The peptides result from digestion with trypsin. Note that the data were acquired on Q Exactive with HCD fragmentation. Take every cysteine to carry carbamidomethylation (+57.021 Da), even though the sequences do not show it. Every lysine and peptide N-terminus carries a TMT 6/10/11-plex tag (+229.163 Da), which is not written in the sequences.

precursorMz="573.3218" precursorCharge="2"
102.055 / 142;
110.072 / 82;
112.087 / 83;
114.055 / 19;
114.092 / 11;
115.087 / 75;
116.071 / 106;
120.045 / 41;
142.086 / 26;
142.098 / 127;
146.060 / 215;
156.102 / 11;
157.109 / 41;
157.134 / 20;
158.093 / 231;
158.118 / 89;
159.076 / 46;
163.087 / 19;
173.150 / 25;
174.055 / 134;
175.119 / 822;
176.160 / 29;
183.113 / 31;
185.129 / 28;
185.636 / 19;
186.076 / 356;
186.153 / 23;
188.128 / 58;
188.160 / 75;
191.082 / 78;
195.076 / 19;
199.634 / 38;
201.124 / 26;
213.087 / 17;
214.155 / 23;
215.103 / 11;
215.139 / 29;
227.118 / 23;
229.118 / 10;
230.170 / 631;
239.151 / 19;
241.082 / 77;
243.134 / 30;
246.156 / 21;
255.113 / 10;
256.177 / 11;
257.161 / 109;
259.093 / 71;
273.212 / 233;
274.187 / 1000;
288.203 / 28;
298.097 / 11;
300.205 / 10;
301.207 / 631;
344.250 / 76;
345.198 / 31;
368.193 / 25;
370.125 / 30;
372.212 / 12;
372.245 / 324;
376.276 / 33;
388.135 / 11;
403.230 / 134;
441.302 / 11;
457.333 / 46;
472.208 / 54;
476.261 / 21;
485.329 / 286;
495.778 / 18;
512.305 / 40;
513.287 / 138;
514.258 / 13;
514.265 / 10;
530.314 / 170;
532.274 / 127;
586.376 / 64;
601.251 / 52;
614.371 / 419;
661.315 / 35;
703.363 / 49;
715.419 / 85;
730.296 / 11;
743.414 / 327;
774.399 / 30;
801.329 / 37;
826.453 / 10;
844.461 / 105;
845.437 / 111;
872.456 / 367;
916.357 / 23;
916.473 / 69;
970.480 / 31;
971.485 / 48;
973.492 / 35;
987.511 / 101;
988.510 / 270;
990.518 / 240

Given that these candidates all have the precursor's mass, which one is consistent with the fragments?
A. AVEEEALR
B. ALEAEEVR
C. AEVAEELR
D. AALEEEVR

Option D: AALEEEVR. Matches among the b and y ions: 4 for A, 9 for B, 4 for C and 13 for D.

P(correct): 99%
Fragment assignments: 102.055 [immonium E] | 112.087 [immonium R-NH3] | 157.109 [y1-H2O+] | 157.134 [AL-CO internal] | 158.093 [y1-NH3+] | 175.119 [y1+] | 185.129 [AL internal] | 201.124 [EV-CO internal] | 215.139 [LE-CO internal] | 229.118 [EV internal] | 230.170 [tag ion] | 241.082 [EE-H2O internal] | 243.134 [LE internal] | 256.177 [y2-H2O+] | 257.161 [y2-NH3+] | 259.093 [EE internal] | 273.212 [a1+] | 274.187 [y2+] | 301.207 [b1+] | 344.250 [a2+] | 370.125 [EEE-H2O internal] | 372.245 [b2+] | 388.135 [EEE internal] | 403.230 [y3+] | 457.333 [a3+] | 485.329 [b3+] | 514.265 [y4-H2O+] | 532.274 [y4+] | 586.376 [a4+] | 614.371 [b4+] | 661.315 [y5+] | 715.419 [a5+] | 743.414 [b5+] | 774.399 [y6+] | 844.461 [a6+] | 845.437 [y7+] | 872.456 [b6+]